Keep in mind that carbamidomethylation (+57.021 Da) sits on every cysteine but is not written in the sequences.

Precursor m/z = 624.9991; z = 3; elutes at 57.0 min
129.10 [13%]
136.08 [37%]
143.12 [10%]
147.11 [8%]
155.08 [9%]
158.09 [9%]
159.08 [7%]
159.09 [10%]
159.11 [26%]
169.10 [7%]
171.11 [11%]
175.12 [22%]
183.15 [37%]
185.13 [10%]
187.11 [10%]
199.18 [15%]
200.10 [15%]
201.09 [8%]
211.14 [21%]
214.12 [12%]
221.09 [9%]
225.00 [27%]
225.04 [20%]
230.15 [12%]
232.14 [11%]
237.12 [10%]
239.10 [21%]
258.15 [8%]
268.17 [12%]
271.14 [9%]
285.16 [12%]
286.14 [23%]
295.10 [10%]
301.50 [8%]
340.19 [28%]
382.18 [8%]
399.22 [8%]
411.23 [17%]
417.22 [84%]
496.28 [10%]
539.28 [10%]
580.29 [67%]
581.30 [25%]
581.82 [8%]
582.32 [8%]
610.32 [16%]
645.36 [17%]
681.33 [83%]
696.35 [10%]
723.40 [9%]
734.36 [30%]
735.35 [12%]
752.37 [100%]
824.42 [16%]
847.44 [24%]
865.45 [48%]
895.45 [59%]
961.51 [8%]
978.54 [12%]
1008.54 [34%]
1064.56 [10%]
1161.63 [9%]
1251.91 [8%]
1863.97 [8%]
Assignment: LGDPIEAQALLATYGQGR
Probability: 0.50
Alternatives: LGDPIEAQALIATYGQGR (prob. 0.50)
Leucine and isoleucine cannot be told apart here.
Measured neutral mass: 1871.975 Da
Interpreted peaks for the first candidate:
- 136.08: Y immonium
- 143.12: a2
- 158.09: y1-NH3
- 171.11: b2
- 175.12: y1
- 183.15: PI-CO internal
- 185.13: AL internal
- 200.10: AQ internal
- 201.09: EA internal
- 211.14: PI internal
- 232.14: y2
- 258.15: a3
- 271.14: AQA internal
- 286.14: b3
- 340.19: PIE internal
- 411.23: PIEA internal
- 417.22: y4
- 496.28: b5
- 539.28: PIEAQ internal
- 580.29: y5
- 610.32: PIEAQA internal
- 681.33: y6
- 696.35: b7
- 734.36: y7-H2O
- 752.37: y7
- 824.42: b8
- 847.44: y8-H2O
- 865.45: y8
- 895.45: b9
- 961.51: y9-NH3
- 978.54: y9
- 1008.54: b10

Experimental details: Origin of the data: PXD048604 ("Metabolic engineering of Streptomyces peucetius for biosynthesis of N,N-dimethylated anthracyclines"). Taxonomy: Streptomyces peucetius subsp. caesius. Cleavage enzyme: trypsin. Mass spectrometer Q Exactive HF, fragmentation HCD.